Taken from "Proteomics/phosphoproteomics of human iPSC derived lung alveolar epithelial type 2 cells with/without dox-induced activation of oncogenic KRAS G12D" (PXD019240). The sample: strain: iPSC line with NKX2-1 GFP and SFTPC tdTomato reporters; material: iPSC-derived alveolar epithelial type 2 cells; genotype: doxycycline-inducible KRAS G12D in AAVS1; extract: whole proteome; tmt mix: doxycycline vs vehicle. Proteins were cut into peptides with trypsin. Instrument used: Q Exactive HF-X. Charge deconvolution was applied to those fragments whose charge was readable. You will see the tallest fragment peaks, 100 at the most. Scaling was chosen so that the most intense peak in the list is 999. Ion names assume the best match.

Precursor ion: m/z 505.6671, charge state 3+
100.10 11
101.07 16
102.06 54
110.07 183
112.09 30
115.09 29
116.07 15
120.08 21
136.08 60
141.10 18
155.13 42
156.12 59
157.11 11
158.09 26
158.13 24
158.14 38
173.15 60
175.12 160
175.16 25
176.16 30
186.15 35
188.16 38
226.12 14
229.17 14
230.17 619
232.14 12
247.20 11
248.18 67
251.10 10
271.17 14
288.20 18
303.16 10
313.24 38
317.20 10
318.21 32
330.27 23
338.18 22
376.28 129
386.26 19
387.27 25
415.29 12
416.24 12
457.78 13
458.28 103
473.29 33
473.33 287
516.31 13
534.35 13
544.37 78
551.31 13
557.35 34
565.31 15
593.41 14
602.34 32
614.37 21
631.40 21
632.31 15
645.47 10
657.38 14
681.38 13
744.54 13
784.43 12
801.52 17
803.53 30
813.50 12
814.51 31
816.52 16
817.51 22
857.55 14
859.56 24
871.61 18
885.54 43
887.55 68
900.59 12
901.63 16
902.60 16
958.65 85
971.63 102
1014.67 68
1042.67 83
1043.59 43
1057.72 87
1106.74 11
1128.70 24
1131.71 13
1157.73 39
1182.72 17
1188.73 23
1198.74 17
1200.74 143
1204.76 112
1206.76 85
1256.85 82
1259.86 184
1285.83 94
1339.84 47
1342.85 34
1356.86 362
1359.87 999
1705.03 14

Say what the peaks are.
y1 at 376.28, y2 at 473.33, y3 at 544.37, y4 at 901.63, y5 at 958.65, y6 at 1057.72, b1 at 458.28, b2 at 557.35, b3 at 614.37, b4 at 971.63, b5 at 1042.67, a5 at 1014.67, whole tag at 230.17

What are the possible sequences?
(+229.16)-K(+100.02)VGK(+229.16)APK(+229.16)
Confidence: very likely, 90%

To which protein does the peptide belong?
Large ribosomal subunit protein eL34 (RPL34, P49207), residues 37 to 43.

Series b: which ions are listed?
b1, b2, b3, b4 and b5.